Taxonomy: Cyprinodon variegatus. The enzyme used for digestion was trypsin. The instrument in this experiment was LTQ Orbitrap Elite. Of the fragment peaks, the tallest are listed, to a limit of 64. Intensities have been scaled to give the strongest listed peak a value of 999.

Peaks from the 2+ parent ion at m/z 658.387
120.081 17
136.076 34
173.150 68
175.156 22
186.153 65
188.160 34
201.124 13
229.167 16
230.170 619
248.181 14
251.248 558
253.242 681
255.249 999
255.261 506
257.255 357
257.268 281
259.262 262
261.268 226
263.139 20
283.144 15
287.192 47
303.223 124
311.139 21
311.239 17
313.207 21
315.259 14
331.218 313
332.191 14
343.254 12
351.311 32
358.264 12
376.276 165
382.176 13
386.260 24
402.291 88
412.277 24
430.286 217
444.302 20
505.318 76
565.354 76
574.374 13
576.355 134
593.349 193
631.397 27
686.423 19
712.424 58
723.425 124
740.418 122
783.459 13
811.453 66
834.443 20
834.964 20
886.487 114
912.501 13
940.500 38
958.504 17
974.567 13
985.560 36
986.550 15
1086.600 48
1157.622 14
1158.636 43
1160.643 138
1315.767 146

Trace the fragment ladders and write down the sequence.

Precursor: m/z 658.387; charge: 2+; neutral mass: 1314.759 Da.

Start at 19.018 (water plus a proton) and follow the y series from the C-terminus:
y1 376.276: +357.258 = K(+229.16)
y2 505.318: +129.042 = E
y3 576.355: +71.037 = A
y4 723.425: +147.070 = F
y5 886.487: +163.062 = Y
y6 985.560: +99.073 = V
Subtract the last y ion from the whole peptide (MH+): 330.21 = T with the terminal +229.16

b ions in order from the N-terminus, measured from a proton (1.007):
b1 331.218: +330.211 = T with the terminal +229.16
b2 430.286: +99.068 = V
b3 593.349: +163.063 = Y
b4 740.418: +147.069 = F
b5 811.453: +71.035 = A
b6 940.500: +129.047 = E
Subtract the last b ion from the whole peptide (MH+, less water): 357.26 = K(+229.16)

Result: (+229.16)-TVYFAEK(+229.16), 1314.759 Da (calculated).

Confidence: 99%
Peak identities:
ion	m/z
intact tag	230.170
b1+	331.218
b2+	430.286
b3+	593.349
y1+	376.276
parent+	1315.767
y3+	576.355
y4+	723.425
a1+	303.223
b4+	740.418
y5+	886.487
a2+	402.291
y2+	505.318
a3+	565.354
b5+	811.453
a4+	712.424
b6+	940.500
y6+	985.560
immonium Y	136.076
b2-H2O+	412.277
immonium F	120.081
a5+	783.459
a6+	912.501
int. YFA	382.176
y1-H2O+	358.264